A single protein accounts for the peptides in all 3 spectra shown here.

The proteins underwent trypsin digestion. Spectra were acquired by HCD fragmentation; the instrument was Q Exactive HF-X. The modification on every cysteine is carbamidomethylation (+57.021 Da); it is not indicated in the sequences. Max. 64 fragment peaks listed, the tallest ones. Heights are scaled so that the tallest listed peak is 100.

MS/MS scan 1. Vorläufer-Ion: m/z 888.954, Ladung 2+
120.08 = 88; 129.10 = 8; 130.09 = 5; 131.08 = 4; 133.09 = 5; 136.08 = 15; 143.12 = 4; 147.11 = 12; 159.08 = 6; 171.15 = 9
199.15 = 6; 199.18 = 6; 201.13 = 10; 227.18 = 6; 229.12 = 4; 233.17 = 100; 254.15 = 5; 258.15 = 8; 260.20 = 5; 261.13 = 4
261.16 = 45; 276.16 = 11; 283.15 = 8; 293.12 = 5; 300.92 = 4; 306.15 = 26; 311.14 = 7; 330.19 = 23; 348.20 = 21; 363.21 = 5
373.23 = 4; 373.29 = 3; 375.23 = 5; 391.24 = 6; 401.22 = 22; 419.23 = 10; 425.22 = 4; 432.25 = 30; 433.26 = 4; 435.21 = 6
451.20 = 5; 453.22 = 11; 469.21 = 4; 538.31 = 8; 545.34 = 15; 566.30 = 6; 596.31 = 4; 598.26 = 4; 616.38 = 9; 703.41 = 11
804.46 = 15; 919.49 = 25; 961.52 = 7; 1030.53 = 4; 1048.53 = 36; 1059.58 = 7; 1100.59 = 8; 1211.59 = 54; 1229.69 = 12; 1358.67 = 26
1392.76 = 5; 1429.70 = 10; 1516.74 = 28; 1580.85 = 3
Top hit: FISAFYEDTSALGVEK, confident, 99%
Peak assignments:
120.08  imm(F)
129.10  y1-H2O
130.09  y1-NH3
131.08  internal SA-CO
136.08  imm(Y)
147.11  y1
159.08  internal SA
201.13  internal IS
229.12  internal VE
233.17  a2
258.15  y2-H2O
261.16  b2
276.16  y2
283.15  internal FY-CO
293.12  internal YE
306.15  internal SAF
311.14  internal FY
330.19  b3-H2O
348.20  b3
375.23  y3
391.24  a4
401.22  b4-H2O
419.23  b4
432.25  y4
469.21  internal SAFY
538.31  a5
545.34  y5
566.30  b5
616.38  y6
703.41  y7
804.46  y8
919.49  y9
1030.53  y10-H2O
1048.53  y10
1211.59  y11
1358.67  y12
1429.70  y13
1516.74  y14

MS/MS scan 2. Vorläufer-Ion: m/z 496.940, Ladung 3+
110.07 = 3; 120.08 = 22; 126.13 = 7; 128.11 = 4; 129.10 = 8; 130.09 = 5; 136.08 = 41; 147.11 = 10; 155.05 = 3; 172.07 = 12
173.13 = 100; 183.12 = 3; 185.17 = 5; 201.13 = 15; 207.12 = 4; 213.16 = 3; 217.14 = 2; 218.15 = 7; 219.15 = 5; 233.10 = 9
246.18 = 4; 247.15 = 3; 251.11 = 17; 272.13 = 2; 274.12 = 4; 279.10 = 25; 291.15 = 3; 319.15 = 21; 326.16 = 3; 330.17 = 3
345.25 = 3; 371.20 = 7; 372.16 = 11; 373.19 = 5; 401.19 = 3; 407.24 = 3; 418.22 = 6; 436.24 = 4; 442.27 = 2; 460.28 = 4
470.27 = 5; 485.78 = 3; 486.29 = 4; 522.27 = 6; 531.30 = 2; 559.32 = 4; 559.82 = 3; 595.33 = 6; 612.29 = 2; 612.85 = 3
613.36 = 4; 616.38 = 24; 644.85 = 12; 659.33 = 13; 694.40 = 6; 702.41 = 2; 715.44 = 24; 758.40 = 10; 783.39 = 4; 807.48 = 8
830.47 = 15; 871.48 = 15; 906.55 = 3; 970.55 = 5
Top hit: SLGNFVLVHDM[Oxidation]IK, confident, 99%
Peak assignments:
110.07  imm(H)
120.08  imm(F)
129.10  y1-H2O
130.09  y1-NH3
147.11  y1
172.07  internal GN
173.13  a2
183.12  b2-H2O
185.17  internal VL-CO
201.13  b2
213.16  internal VL
219.15  internal FV-CO
247.15  internal FV
319.15  internal GNF
330.17  y5^2+
407.24  y3
418.22  internal GNFV
436.24  y7^2+
485.78  y8^2+
486.29  y8^2+ iso1
522.27  y4
595.33  y5-CH4SO
612.85  y11-CH4SO^2+
613.36  y11-CH4SO^2+ iso1
644.85  y11^2+
659.33  y5
694.40  y6-CH4SO
758.40  y6
807.48  y7-CH4SO
871.48  y7
906.55  y8-CH4SO
970.55  y8

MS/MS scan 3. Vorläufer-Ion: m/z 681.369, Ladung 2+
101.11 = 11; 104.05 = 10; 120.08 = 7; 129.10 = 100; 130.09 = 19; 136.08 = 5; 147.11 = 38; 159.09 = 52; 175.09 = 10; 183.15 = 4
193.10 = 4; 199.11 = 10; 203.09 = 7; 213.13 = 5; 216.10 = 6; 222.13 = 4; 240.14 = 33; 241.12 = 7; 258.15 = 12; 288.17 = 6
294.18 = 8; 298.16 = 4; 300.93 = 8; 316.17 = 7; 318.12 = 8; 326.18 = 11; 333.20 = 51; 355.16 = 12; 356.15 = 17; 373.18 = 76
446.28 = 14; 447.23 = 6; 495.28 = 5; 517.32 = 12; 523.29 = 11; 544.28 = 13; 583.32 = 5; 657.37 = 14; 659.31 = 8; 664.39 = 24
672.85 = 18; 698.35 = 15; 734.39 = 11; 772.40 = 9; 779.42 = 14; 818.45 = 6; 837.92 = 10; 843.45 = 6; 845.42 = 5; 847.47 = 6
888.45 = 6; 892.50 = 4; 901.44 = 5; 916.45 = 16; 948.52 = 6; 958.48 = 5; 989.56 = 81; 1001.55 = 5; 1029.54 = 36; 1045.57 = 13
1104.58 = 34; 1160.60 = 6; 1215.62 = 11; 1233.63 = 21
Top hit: KEDPIDFALWK, confident, 99%
Peak assignments:
101.11  a1
120.08  imm(F)
129.10  y1-H2O
130.09  y1-NH3
147.11  y1
159.09  imm(W)
240.14  b2-H2O
241.12  b2-NH3
258.15  b2
316.17  y2-NH3
326.18  internal DPI
333.20  y2
355.16  b3-H2O
356.15  b3-NH3
373.18  b3
446.28  y3
447.23  internal IDFA
495.28  y8^2+
517.32  y4
544.28  y9-NH3^2+
583.32  b5
657.37  internal PIDFAL
664.39  y5
672.85  precursor-NH3^2+
698.35  b6
779.42  y6
845.42  b7
892.50  y7
916.45  b8
989.56  y8
1001.55  a9
1029.54  b9
1104.58  y9
1215.62  b10
1233.63  y10
Likely co-fragmented peptide: MADPTIVEEVMK (2+, m/z 681.85): b2 203.09, b3 318.12, y6 734.39, y7 847.47, y8 948.52, y9 1045.57, y10 1160.60

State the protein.
Cysteine--tRNA ligase (cysS, A0A2R7ZQV7, Carnobacterium divergens).

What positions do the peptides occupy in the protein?
FISAFYEDTSALGVEK (92-107), KEDPIDFALWK (178-188), SLGNFVLVHDMIK (275-287).

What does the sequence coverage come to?
Residues covered: 40; residues in the protein: 471; coverage: 8%.